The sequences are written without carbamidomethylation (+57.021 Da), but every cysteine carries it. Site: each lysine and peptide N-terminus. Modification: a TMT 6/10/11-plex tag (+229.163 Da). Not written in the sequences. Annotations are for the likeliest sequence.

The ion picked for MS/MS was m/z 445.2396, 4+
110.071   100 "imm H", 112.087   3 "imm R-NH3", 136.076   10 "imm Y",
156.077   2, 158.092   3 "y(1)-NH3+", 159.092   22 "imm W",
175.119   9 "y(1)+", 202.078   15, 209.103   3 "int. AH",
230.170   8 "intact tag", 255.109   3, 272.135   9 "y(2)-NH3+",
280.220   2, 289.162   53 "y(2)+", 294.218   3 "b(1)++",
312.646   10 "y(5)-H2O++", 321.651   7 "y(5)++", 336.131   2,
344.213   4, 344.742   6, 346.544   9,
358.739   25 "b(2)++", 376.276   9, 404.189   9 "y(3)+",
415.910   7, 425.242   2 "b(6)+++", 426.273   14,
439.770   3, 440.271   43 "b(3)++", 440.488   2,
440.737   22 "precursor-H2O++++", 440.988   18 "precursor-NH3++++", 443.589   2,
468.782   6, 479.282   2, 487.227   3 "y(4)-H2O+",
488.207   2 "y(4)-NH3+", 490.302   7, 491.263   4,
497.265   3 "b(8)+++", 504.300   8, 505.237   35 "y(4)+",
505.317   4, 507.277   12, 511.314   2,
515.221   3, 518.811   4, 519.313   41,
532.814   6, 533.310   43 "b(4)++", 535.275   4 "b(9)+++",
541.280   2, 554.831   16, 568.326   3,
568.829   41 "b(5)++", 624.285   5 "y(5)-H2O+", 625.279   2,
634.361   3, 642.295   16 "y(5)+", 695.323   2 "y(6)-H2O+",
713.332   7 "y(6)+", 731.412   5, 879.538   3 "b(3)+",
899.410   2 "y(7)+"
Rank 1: KEYWAHTDNR [99%]
Modifications: only the fixed ones
Precursor mass error: -1.1 ppm
Intensity explained: 72%
Protein match: Nuclear transport factor 2 family protein (EU348_14720, A0A411DPW7)
Location: 75-84
Observed mass: 1776.929 Da

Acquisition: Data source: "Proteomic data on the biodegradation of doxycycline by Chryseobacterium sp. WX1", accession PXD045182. The sample under study is from Chryseobacterium sp. P567. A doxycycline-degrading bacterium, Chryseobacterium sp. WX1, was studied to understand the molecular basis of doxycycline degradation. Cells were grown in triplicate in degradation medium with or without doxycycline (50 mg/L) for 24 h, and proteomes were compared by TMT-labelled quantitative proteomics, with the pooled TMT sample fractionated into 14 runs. Proteins were digested with trypsin. Tandem mass spectra were obtained on Orbitrap Exploris 480 by means of HCD fragmentation.